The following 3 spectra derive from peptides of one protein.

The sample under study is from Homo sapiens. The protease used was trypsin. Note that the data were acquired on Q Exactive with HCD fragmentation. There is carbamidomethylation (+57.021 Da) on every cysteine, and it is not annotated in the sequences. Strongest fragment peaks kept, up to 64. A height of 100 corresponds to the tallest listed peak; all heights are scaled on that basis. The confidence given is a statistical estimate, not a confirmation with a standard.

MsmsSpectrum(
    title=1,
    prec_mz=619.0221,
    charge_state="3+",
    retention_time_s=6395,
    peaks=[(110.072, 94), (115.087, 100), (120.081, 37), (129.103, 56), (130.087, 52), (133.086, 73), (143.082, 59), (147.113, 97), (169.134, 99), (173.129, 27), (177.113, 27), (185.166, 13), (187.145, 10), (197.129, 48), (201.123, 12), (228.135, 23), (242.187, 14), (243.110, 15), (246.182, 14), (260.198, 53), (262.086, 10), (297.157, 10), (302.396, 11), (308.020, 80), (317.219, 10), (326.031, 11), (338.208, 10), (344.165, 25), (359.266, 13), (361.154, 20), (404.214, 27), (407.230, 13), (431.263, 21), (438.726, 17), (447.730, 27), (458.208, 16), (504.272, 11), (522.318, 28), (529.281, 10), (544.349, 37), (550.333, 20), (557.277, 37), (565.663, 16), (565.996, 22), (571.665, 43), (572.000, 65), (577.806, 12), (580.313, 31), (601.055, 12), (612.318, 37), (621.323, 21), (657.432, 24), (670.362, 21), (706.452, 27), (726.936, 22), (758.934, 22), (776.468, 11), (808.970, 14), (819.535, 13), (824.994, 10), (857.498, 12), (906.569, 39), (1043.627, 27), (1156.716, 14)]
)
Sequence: AAPVM[Oxidation]NVIHSIFSLVLK (prob. 99%)
Annotation: 110.072 immonium H; 115.087 a2+; 120.081 immonium F; 129.103 y1-H2O+; 130.087 y1-NH3+; 143.082 b2+; 147.113 y1+; 242.187 y2-H2O+; 260.198 y2+; 344.165 int(PVM[Oxidation]); 359.266 y3+; 361.154 int(VM[Oxidation]N); 458.208 int(PVM[Oxidation]N); 522.318 y9++; 557.277 int(PVM[Oxidation]NV); 571.665 y15+++; 572.000 y15+++ isotope; 670.362 int(PVM[Oxidation]NVI); 706.452 y6+; 726.936 y13-CH4SO++; 758.934 y13++; 819.535 y7+; 906.569 y8+; 1043.627 y9+; 1156.716 y10+

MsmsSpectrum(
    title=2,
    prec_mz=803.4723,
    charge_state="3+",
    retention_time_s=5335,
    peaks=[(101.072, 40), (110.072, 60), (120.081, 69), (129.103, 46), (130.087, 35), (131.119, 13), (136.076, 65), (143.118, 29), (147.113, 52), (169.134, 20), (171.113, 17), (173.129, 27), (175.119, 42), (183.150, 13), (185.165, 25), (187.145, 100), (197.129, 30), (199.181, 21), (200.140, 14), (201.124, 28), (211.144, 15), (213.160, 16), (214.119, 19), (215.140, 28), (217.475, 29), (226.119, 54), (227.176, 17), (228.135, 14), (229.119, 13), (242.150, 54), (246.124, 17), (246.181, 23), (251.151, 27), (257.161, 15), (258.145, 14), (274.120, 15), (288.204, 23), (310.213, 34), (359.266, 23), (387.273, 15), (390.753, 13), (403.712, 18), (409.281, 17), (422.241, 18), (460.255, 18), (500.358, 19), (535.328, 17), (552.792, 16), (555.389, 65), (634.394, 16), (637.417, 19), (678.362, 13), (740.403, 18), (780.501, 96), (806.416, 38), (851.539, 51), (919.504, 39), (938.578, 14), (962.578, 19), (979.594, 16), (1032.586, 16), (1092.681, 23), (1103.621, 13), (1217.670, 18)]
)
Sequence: LHQGELQLLAGGVLQAPQPVLVK (prob. 99%)
Annotation: 101.072 immonium Q; 110.072 immonium H; 129.103 y1-H2O+; 130.087 y1-NH3+; 147.113 y1+; 214.119 int(GGV); 242.150 int(LAG); 246.181 y2+; 251.151 b2+; 310.213 int(PVL); 359.266 y3+; 390.753 y7++; 403.712 b7++; 409.281 int(PVLV); 422.241 int(PQPV); 460.255 b8++; 535.328 int(PQPVL); 555.389 y5+; 634.394 int(PQPVLV); 678.362 b6+; 780.501 y7+; 806.416 b7+; 851.539 y8+; 919.504 b8+; 962.578 y9-NH3+; 979.594 y9+; 1032.586 b9+; 1092.681 y10+; 1103.621 b10+; 1217.670 b12+

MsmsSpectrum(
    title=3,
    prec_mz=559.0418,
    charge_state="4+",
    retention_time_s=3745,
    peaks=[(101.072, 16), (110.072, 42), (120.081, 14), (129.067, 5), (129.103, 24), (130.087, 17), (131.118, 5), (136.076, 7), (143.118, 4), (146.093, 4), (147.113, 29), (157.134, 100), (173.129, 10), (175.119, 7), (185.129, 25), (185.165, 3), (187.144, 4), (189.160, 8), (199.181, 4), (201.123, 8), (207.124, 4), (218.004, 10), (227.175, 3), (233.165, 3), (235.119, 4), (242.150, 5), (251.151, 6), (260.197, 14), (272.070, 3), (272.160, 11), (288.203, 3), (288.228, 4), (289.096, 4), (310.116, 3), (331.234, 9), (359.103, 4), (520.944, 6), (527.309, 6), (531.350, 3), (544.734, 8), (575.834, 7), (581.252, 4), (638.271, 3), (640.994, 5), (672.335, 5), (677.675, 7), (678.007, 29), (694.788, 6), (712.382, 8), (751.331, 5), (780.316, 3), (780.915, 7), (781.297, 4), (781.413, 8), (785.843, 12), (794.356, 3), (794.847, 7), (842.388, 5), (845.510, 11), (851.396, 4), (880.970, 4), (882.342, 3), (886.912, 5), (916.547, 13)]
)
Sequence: ALQCSLHGDTPHASNLSLALK (prob. 99%)
Annotation: 101.072 immonium Q; 110.072 immonium H; 129.103 y1-H2O+; 130.087 y1-NH3+; 147.113 y1+; 157.134 a2+; 173.129 int(SL-CO); 185.129 b2+; 201.123 int(SL); 207.124 int(PH-CO); 235.119 int(PH); 242.150 int(LQ); 251.151 int(LH); 260.197 y2+; 272.160 int(SLA); 289.096 int(QC); 310.116 int(HGD); 331.234 y3+; 520.944 y15+++; 527.309 y10++; 531.350 y5+; 575.834 y11++; 640.994 y18+++; 712.382 y14++; 780.915 y15++; 781.413 y15++ isotope; 845.510 y8+; 880.970 y17++; 886.912 b17-NH3++; 916.547 y9+

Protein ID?
Gamma-tubulin complex component 6 (TUBGCP6, Q96RT7).